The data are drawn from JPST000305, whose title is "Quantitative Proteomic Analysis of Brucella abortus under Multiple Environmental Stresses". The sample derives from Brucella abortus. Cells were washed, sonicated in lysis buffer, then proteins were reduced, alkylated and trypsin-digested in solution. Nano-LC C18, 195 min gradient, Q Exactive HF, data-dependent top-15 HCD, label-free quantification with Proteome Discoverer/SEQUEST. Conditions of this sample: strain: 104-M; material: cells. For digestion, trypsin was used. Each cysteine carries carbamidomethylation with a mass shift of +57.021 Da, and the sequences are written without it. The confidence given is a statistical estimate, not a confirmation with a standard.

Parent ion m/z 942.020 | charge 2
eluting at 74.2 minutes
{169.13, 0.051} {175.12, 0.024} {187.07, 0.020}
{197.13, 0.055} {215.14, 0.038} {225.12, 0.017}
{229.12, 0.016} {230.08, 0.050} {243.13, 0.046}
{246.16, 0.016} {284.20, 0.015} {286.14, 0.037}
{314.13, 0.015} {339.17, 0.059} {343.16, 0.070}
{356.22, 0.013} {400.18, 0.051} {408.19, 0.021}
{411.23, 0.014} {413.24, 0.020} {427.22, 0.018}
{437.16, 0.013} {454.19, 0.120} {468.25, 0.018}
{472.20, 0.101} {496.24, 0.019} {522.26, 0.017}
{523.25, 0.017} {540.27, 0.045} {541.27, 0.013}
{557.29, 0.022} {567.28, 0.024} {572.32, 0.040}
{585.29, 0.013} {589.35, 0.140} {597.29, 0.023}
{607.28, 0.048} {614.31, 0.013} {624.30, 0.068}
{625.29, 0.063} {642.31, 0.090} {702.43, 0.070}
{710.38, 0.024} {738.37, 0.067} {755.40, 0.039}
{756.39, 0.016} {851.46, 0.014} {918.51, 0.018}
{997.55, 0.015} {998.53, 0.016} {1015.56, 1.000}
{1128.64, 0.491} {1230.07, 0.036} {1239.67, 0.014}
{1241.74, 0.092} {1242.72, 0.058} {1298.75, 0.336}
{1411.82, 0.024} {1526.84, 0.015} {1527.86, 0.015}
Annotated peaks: y1 +R (175.12), y2 +A (246.16), y5 +PFV (589.35), y6 +I (702.43), y8 +SE (918.51), y9 +P (1015.56), y10 +L (1128.64), y11 +I (1241.74), y12 +G (1298.75), y13 +L (1411.82), b2 +EL (243.13), b4 +ND (472.20), b5 +L (585.29), b6 +G (642.31), b7 +I (755.40), y5-NH3 (572.32), y9-H2O (997.55), y9-NH3 (998.53), b2-H2O (225.12), b3-H2O (339.17), b4-H2O (454.19), b5-H2O (567.28), b6-H2O (624.30), b6-NH3 (625.29), b7-NH3 (738.37), b8-NH3 (851.46), a2 (215.14), a5 (557.29), a6 (614.31), internal DL (229.12), internal ND (230.08), internal LGI (284.20), internal DLG (286.14), internal PSE (314.13), internal LND (343.16), internal NDLG (400.18), internal LPSE (427.22)
Peptide: ELNDLGILPSEIPFVAR
Certainty: 99%
Competing matches: none
Modifications: none
Theoretical neutral mass: 1882.0200 Da
Intensity explained: 85%
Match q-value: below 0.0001
Source protein: YjiS-like domain-containing protein (BruAb2_0503, Q578L2)
Position in protein: 31-47
Organism: Brucella abortus
Neutral mass: 1882.025 Da
Residues whose order the peaks leave open: E1-L2, N3-D4, S10-E11, P13-V15